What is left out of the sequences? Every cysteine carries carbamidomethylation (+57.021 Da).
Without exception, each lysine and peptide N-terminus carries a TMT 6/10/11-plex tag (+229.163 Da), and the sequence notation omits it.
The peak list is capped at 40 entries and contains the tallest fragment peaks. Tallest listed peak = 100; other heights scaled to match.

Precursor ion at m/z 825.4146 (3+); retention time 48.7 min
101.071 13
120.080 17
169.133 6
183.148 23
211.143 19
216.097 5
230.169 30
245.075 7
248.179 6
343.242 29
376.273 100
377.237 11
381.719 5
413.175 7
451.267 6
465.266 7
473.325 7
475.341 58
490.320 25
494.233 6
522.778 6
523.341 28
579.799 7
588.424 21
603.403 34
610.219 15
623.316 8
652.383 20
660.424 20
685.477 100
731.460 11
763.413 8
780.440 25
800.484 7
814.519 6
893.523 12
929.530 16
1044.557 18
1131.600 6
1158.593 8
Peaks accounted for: 376.273 [y1+ +K], 475.341 [y2+ +V], 588.424 [y3+ +L], 685.477 [y4+ +P], 343.242 [y4++], 814.519 [y5+ +E], 1131.600 [y8+ +SDD], 377.237 [b1+ +F], 490.320 [b2+ +I], 603.403 [b3+ +L], 660.424 [b4+ +G], 731.460 [b5+ +A], 800.484 [b6-H3PO4+], 929.530 [b7-H3PO4+], 1158.593 [b9-H3PO4+], 183.148 [internal PL-CO], 211.143 [internal PL], 245.075 [internal ED], 120.080 [immonium F], 230.169 [tag ion]
Proposed sequence: FILGAS[+79.9663]EDNSSDDEPLVK
Confidence: 0.90
PTMs: phosphorylation on S6; Calculated mass: 2473.2031 Da; Matched intensity: 72%; Organism: Danio rerio; Measured neutral mass: 2473.222 Da

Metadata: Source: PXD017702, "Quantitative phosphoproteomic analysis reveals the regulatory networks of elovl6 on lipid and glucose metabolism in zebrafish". The specimen is from Danio rerio. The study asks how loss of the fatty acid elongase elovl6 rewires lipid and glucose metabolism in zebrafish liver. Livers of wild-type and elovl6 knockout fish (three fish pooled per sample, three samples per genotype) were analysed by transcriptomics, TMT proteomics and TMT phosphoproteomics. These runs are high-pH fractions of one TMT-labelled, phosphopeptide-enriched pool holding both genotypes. Recorded for this sample: material: liver; extract: IMAC phosphopeptide enrichment; tmt mix: wild type and elovl6 knockout livers. Protease used: trypsin. Instrument used: Q Exactive Plus. Fragmentation used: HCD.